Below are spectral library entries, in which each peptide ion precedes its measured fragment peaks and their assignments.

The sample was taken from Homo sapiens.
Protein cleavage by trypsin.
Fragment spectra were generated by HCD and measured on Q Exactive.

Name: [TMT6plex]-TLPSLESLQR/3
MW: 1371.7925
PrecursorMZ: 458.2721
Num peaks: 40
136.076 5
158.092 3 y1-NH3
173.128 10 int(SL-CO)
175.119 32 y1
201.123 3 int(SL)
230.170 38 cleaved tag
248.180 20
268.140 7
269.124 8
286.151 16 y2-NH3
287.191 6
303.177 14 y2
303.222 6 a1
313.208 3
331.218 48 b1
343.253 5
345.197 7
348.236 6
376.275 31
386.260 7
400.274 3
416.262 13 y3
416.306 15 a2
426.291 7 b2-H2O
439.843 3
444.301 100 b2
447.312 9
475.342 9
499.342 10
503.293 55 y4
546.381 15
600.391 16 a4
610.376 38 b4-H2O
614.324 11 y5-H2O
627.404 16
628.385 48 b4
632.336 42 y5
726.465 4
745.420 8 y6
832.450 3 y7
Confidence: 99%

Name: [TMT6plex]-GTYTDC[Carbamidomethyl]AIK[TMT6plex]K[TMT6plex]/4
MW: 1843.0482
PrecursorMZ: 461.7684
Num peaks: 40
133.043 11 imm. C(cam)
136.076 40 imm. Y
167.055 11
171.621 10
199.652 26
230.160 9
230.170 100 cleaved tag
248.180 12
264.173 14
272.191 9
287.191 13 b1
330.234 12
344.214 10
359.028 78
360.244 22 a2
367.270 68 y2++
376.276 60 y1
386.260 12
388.239 68 b2
393.234 9
423.812 82 y3++
429.088 10
459.335 60 y4++
464.271 20
523.309 47 a3
539.346 51 y5++
551.302 54 b3
555.335 21
577.354 28
578.417 9
579.414 11
596.860 22 y6++
634.340 19 b4-H2O
652.350 17 b4
684.376 30
689.492 8
692.501 9
760.531 8
762.537 10
767.377 27 b5
Confidence: 99%

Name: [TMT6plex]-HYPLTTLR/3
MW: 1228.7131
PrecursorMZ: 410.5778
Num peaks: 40
120.081 6
136.076 70 imm. Y
141.102 6
158.092 7 y1-NH3
170.121 10
175.119 31 y1
175.156 11
183.149 15
184.118 6 b1++
187.144 7
188.160 7
230.170 100 cleaved tag
248.181 22
271.176 11 y2-NH3
288.203 6 y2
298.176 6
316.218 8
327.078 6
329.239 6
339.234 28 a1
344.213 36
367.229 88 b1
372.224 6 y3-NH3
376.276 58
387.255 14
389.251 8 y3
415.250 42
446.272 8
489.360 22
490.299 42 y4
501.298 11
502.295 11 a2
529.293 55
585.372 7 y5-H2O
586.376 22
600.367 6
603.379 24 y5
614.370 6
628.360 8
700.434 16 y6
Confidence: 99%

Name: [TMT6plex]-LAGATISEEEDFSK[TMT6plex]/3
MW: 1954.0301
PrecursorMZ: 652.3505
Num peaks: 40
120.081 29 imm. F
136.076 7
175.119 10
189.087 11 int(SE-CO)
195.076 7
199.071 9 int(SE-H2O)
217.082 21 int(SE)
230.170 60 cleaved tag
235.107 7 int(FS)
241.082 24 int(EE-H2O)
248.181 21
259.092 10 int(EE)
284.160 6
313.197 7
315.260 9 a1
343.254 18 b1
346.124 7 int(SEE)
356.108 8
376.276 54 y1
404.250 7
413.255 7
414.291 14 b2
463.308 100 y2
471.313 26 b3
487.308 8
514.355 13 a4
542.350 57 b4
599.371 15
610.376 44 y3
615.403 14 a5
625.388 35 b5-H2O
643.398 95 b5
725.404 33 y4
728.488 8 a6
738.471 12 b6-H2O
756.483 24 b6
825.503 19 b7-H2O
843.513 13 b7
854.448 15 y5
972.557 10 b8
Confidence: 99%